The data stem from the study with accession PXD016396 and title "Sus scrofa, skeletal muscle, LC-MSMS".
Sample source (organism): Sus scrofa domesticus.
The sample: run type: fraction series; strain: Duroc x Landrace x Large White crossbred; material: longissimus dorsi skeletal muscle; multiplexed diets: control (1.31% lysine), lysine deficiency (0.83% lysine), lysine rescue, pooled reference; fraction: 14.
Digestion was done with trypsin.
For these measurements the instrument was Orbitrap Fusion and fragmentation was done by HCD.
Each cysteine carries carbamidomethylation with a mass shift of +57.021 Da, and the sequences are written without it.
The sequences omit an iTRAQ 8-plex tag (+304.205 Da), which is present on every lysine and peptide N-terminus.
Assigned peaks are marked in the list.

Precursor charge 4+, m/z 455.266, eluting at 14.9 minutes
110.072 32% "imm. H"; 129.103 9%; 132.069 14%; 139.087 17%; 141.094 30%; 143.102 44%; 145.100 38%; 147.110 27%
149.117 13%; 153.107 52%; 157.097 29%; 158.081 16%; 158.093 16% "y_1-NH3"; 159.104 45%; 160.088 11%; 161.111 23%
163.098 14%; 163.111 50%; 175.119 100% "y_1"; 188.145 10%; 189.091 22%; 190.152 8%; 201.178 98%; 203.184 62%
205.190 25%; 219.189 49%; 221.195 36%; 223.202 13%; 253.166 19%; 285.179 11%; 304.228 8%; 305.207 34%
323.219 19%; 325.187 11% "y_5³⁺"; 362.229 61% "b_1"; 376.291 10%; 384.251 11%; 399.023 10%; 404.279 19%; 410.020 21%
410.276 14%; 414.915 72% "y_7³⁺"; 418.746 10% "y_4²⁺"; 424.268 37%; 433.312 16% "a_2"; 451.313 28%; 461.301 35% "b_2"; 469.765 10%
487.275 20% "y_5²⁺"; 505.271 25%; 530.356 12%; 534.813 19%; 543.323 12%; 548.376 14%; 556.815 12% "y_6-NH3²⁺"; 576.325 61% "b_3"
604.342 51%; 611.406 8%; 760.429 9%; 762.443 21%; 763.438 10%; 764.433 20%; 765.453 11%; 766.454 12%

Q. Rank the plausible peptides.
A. {"GVDIRHNKDR": 0.98}